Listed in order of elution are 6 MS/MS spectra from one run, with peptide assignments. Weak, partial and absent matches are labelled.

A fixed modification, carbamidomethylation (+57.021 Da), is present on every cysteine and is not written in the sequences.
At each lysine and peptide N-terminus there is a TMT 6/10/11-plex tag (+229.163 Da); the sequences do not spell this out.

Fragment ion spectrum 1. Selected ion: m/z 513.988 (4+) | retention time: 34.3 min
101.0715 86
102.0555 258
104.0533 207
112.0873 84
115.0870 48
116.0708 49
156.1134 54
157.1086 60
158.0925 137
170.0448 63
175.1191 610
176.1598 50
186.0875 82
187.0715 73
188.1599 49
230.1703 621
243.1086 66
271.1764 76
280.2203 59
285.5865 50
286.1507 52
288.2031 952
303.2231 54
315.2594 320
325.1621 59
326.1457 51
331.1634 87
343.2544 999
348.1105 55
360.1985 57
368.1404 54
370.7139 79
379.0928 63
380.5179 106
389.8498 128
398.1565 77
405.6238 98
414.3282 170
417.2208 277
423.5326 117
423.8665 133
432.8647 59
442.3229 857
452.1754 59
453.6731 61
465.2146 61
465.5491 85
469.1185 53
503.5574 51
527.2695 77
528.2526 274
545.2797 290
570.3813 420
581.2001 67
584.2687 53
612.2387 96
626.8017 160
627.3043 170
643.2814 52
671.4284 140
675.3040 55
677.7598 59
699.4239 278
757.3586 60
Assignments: 101.0715: immonium Q, 102.0555: immonium E, 104.0533: immonium M, 112.0873: immonium R-NH3, 157.1086: y1-H2O, 158.0925: y1-NH3, 175.1191: y1, 186.0875: int GQ, 187.0715: int GE, 230.1703: whole tag, 243.1086: int QN, 286.1507: y2-NH3, 315.2594: a1, 343.2544: b1, 360.1985: y3, 379.0928: int NE[+37.9469]P, 414.3282: a2, 417.2208: y4, 442.3229: b2, 453.6731: y8-H2O(2+), 528.2526: y5-NH3, 545.2797: y5, 570.3813: b4, 612.2387: y11(2+), 643.2814: y6-NH3, 671.4284: a5, 677.7598: y12(2+), 699.4239: b5, 757.3586: y7
Assignment: LVAGEMGQNEPDQGGQR and a calcium ion in place of two protons (+37.947 Da), position not fixed by the fragments - 0.90

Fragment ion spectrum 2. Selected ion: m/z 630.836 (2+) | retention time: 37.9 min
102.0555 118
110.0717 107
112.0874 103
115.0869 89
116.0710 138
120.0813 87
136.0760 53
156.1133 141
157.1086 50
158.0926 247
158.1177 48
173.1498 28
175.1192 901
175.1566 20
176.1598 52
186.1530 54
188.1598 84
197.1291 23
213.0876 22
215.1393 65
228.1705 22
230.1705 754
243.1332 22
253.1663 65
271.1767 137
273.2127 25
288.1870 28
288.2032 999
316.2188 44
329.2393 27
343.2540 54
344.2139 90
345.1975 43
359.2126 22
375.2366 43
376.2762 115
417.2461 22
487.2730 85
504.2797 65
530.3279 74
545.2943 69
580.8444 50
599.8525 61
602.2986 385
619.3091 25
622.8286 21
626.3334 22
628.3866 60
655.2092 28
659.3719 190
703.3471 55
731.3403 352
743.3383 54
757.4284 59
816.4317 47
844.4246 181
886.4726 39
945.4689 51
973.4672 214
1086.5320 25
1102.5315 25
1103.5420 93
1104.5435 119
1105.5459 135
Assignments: 102.0555: immonium E, 112.0874: immonium R-NH3, 157.1086: y1-H2O, 158.0926: y1-NH3, 175.1192: y1, 215.1393: int EL-CO, 230.1705: whole tag, 243.1332: int EL, 271.1767: y2-NH3, 288.2032: y2, 316.2188: a1, 344.2139: b1, 417.2461: y3, 487.2730: b2, 530.3279: y4, 602.2986: b3, 659.3719: y5, 703.3471: a4, 731.3403: b4, 816.4317: a5, 844.4246: b5, 945.4689: a6, 973.4672: b6
Assignment: NE[+14.0157]DELELR - 0.90

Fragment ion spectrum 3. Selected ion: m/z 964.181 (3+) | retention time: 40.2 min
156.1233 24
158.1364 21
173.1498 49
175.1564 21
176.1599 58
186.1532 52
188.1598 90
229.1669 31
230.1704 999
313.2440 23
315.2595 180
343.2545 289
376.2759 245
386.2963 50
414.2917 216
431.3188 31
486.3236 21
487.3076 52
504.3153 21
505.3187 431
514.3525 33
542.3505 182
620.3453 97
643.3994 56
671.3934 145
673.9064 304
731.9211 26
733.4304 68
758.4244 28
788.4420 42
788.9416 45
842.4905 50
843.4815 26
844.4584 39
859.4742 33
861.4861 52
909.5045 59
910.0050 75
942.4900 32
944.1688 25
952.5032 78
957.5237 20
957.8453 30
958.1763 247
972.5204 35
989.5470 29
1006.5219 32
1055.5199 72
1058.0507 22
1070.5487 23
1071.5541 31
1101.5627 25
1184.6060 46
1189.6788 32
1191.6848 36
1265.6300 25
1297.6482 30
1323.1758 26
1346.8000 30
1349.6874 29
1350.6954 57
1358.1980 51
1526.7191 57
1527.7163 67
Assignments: 230.1704: whole tag, 315.2595: a1, 343.2545: b1, 376.2759: y1, 386.2963: a2, 414.2917: b2, 486.3236: int KQ, 487.3076: y2-H2O, 505.3187: y2, 514.3525: a3, 542.3505: b3, 620.3453: y3, 643.3994: a4, 671.3934: b4, 673.9064: y7(2+), 733.4304: y4, 758.4244: b5, 788.4420: y9(2+), 788.9416: y9(2+) iso1, 843.4815: y5-H2O, 844.4584: y5-NH3, 859.4742: b6, 861.4861: y5, 942.4900: b13-H2O(2+), 958.1763: prec-H2O(3+), 989.5470: y6, 1058.0507: y14-H2O(2+), 1070.5487: b15-H2O(2+), 1101.5627: y15-H2O(2+), 1184.6060: b17-H2O(2+), 1265.6300: y18-H2O(2+), 1346.8000: y7
Assignment: LAQESTMD[-18.0106]VENDKQQLDEK - 0.65; or LAQESTMDVEND[-18.0106]KQQLDEK - 0.10; or LAQESTMDVE[-18.0106]NDKQQLDEK - 0.10

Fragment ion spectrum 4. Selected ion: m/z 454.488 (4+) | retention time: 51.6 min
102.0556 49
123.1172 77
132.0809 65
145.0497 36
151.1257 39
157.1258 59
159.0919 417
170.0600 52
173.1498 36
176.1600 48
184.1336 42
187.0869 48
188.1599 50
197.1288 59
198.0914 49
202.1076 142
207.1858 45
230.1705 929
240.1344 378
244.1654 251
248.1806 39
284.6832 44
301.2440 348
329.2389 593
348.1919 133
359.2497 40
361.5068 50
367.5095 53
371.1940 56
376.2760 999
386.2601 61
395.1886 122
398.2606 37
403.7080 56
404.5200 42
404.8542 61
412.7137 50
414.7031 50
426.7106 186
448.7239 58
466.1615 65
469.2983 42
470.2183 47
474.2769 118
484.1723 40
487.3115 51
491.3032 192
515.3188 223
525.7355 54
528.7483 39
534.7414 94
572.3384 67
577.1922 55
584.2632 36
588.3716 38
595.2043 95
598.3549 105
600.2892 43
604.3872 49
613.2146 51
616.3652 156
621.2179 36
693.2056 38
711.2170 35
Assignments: 102.0556: immonium E, 159.0919: immonium W, 230.1705: whole tag, 301.2440: a1, 329.2389: b1, 359.2497: y1-NH3, 376.2760: y1, 414.7031: y5(2+), 470.2183: y6-H2O(2+), 474.2769: y2-NH3, 491.3032: y2, 515.3188: b2, 534.7414: y7-H2O(2+), 588.3716: a3, 598.3549: b3-H2O, 600.2892: y8(2+), 604.3872: y3, 616.3652: b3
Assignment: VWTIEEGELDK and a calcium ion in place of two protons (+37.947 Da), position not fixed by the fragments - 0.90

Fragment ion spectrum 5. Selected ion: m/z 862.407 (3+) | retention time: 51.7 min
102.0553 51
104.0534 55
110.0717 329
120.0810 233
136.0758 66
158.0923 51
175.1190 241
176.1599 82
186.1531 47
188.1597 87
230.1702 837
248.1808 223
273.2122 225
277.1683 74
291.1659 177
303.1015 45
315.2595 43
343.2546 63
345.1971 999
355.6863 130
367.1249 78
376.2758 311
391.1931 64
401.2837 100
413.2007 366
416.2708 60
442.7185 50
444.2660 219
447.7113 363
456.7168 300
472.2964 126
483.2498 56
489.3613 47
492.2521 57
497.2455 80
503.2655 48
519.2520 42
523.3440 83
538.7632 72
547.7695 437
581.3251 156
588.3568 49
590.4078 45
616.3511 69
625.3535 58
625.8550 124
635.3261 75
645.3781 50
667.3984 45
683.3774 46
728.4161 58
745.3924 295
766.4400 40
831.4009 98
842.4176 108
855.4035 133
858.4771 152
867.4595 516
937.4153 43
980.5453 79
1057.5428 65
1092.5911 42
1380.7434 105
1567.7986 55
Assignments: 102.0553: immonium E, 110.0717: immonium H, 120.0810: immonium F, 158.0923: y1-NH3, 175.1190: y1, 230.1702: whole tag, 291.1659: b3(2+), 345.1971: b1, 355.6863: b4(2+), 391.1931: y3, 413.2007: b5(2+), 416.2708: a2, 444.2660: b2, 447.7113: b6-H2O(2+), 456.7168: b6(2+), 497.2455: b7-H2O(2+), 519.2520: y4, 547.7695: b8-H2O(2+), 581.3251: b3, 937.4153: y7
Assignment: DVHEDSVTIFFENNW[+3.9949]QSER - 0.85

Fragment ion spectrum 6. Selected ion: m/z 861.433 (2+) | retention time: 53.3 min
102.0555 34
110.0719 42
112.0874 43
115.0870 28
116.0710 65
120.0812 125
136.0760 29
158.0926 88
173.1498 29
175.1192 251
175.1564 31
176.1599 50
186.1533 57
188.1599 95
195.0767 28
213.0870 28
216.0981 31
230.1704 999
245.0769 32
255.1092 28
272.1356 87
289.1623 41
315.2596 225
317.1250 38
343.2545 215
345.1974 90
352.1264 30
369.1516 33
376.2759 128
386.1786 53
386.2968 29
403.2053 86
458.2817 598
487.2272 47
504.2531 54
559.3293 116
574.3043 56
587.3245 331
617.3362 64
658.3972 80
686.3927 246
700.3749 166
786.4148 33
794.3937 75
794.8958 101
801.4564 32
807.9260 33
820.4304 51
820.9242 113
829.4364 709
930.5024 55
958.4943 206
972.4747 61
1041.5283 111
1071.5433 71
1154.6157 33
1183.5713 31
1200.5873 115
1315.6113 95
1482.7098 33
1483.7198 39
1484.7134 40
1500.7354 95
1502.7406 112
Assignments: 102.0555: immonium E, 112.0874: immonium R-NH3, 158.0926: y1-NH3, 175.1192: y1, 216.0981: int TN, 230.1704: whole tag, 245.0769: int DE, 272.1356: y2-NH3, 289.1623: y2, 315.2596: a1, 343.2545: b1, 386.1786: y3-NH3, 403.2053: y3, 458.2817: b2, 487.2272: y4-NH3, 504.2531: y4, 559.3293: a3, 587.3245: b3, 617.3362: y5, 658.3972: a4, 686.3927: b4, 700.3749: y6-CH4SO, 829.4364: prec-CH4SO(2+), 930.5024: a6, 958.4943: b6, 972.4747: y8-CH4SO, 1041.5283: b7-CH4SO, 1071.5433: y9-CH4SO, 1154.6157: b8-CH4SO, 1200.5873: y10-CH4SO, 1315.6113: y11-CH4SO
Assignment: IDEVE[+14.0157]EM[+15.9949]LTNNR - 0.45; or IDEVEE[+14.0157]M[+15.9949]LTNNR - 0.45

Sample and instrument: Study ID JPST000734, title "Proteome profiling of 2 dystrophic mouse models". The biological material was derived from Mus musculus. Conditions of this sample: strain: C57BL/6 background; material: tibialis anterior muscle; health: mixed: healthy and Duchenne muscular dystrophy models; multiplexed genotypes: wild type, mdx, mdx52 (3 mice each); fraction: IEF fraction 23. Cleavage enzyme: trypsin. Data were collected with HCD fragmentation on Q Exactive.